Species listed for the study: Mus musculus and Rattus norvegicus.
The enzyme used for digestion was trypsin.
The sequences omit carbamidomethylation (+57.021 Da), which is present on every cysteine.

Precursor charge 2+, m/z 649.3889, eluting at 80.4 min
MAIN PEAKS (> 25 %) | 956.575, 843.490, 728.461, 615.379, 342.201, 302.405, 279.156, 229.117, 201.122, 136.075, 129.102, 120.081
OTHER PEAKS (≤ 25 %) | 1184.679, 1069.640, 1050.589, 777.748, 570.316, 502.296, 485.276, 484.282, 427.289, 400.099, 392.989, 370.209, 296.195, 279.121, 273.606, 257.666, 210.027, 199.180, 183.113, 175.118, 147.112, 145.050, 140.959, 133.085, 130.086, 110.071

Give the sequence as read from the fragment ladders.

The precursor's neutral mass is 1296.763 Da, given m/z 649.3889 and charge 2+.

The y series is read from the C-terminus and starts from water plus a proton (19.018):
y1 147.112: +128.094 = K
y(n) 502.296: +355.184 = unidentified residues
y(n) 615.379: +113.083 = L/I
y(n) 728.461: +113.082 = L/I
y(n) 843.490: +115.029 = D
y(n) 956.575: +113.085 = L/I
y(n) 1184.679: +228.104 = a gap that could be D + L/I, or E + V, or M + P, or N + N
Difference between MH+ and the last y ion: 113.09 = L/I

Start at 1.007 (a proton) and follow the b series from the N-terminus:
b2 229.117: +228.110 = a gap that could be D + L/I, or E + V, or M + P
b3 342.201: +113.084 = L/I
b5 570.316: +228.115 = a gap that could be D + L/I, or E + V

The complement of y 1184.679 lies 115.02 from b 229.117: D

Sequence with mass gaps: LDLLDLL(355.184 Da)K. Any L could be I.

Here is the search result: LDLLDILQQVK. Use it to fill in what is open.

QQV accounts for the 355.184 gap (calc. 355.186).
Whole peptide: calculated 1296.765 Da, measured 1296.763.

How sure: 0.99
Peak assignments: 147.112: y_1+, 502.296: y_4+, 615.379: y_5+, 728.461: y_6+, 843.490: y_7+, 956.575: y_8+, 1184.679: y_10+, 229.117: b_2+, 342.201: b_3+, 570.316: b_5+, 129.102: y_1-H2O+, 130.086: y_1-NH3+, 484.282: y_4-H2O+, 201.122: a_2+, 370.209: int LQQ